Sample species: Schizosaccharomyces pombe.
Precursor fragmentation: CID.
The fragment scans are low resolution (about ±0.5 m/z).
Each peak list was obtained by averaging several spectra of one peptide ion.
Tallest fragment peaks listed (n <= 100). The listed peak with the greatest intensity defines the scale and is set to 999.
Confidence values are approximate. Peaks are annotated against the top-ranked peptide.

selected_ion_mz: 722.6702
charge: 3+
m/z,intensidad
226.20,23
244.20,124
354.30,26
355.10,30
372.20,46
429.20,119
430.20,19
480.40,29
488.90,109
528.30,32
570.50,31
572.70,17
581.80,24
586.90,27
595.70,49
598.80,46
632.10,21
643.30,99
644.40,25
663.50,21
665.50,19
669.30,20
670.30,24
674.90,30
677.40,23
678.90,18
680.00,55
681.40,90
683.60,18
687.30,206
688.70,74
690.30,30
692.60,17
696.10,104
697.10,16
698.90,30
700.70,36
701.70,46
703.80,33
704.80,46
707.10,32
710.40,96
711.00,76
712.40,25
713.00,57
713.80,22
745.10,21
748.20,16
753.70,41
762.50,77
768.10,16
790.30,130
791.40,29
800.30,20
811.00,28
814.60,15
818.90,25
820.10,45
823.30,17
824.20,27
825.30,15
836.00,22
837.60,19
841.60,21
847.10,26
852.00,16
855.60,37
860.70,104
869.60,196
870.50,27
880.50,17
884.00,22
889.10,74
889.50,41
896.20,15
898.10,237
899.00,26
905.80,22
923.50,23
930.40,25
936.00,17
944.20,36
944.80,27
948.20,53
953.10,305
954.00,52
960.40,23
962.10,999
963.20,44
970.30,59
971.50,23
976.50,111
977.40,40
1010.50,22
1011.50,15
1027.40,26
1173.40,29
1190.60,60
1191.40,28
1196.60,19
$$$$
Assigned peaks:
244.20,y2
372.20,y3
429.20,y4
528.30,y5
643.30,y6
790.30,y7
976.50,y8
488.90,y8 2+
598.80,y10 2+
970.30,b8
1027.40,b9
1190.60,b10
869.60,b14 2+
898.10,b15 2+
962.10,b16 2+
710.40,b6-H2O
953.10,b16-H2O 2+
860.70,b14-H2O 2+ or b14-NH3 2+
430.20,y4 13C
644.40,y6 13C
791.40,y7 13C
977.40,y8 13C
1191.40,b10 13C
Peptide candidates:
  QLHSFDLEGYWM(+15.99)DVGQPK [0.99]
Modifications: oxidation on M12
Calculated mass: 2164.9888 Da
Matched intensity: 54%
Cleavages seen: 9 of 17
Protein match: Mannose-1-phosphate guanyltransferase (mpg1, O74484)
Protein's organism: Schizosaccharomyces pombe
Order not shown by the fragments: Q1-E8, P17-K18